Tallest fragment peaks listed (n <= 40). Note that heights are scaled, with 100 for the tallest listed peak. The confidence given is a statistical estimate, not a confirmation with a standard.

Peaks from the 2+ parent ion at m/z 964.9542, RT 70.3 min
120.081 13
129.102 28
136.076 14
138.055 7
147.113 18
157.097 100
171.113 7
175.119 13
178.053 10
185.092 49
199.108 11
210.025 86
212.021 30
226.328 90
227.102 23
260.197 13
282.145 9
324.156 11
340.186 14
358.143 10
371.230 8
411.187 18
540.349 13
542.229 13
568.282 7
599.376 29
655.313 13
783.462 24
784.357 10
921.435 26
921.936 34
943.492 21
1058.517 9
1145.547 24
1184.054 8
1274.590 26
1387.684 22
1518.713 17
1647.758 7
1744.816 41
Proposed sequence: SPPEMLESDC[Carbamidomethyl]PSPLELK - 99%
PTMs: carbamidomethylation on C10 | Explained intensity: 69% | Cleavages seen: 13 of 16
Matched peaks:
129.102 → y1-H2O
147.113 → y1
157.097 → a2
185.092 → b2
199.108 → int. PE-CO
227.102 → int. PE
260.197 → y2
282.145 → b3
324.156 → int. PPE
340.186 → int. PLE
358.143 → int. PEM
371.230 → y3-H2O
411.187 → b4
542.229 → b5
568.282 → int. PPEML
599.376 → y5
655.313 → b6
783.462 → y7
784.357 → b7
921.435 → y16²⁺
921.936 → y16²⁺ 13C
943.492 → y8
1058.517 → y9
1145.547 → y10
1274.590 → y11
1387.684 → y12
1518.713 → y13
1647.758 → y14
1744.816 → y15

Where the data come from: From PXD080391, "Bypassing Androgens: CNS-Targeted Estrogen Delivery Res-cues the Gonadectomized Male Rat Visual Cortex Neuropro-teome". organism=Rattus norvegicus. The sample: strain: Brown Norway; material: visual cortex. Peptides were produced with trypsin as the protease. Instrument: Orbitrap Exploris 480.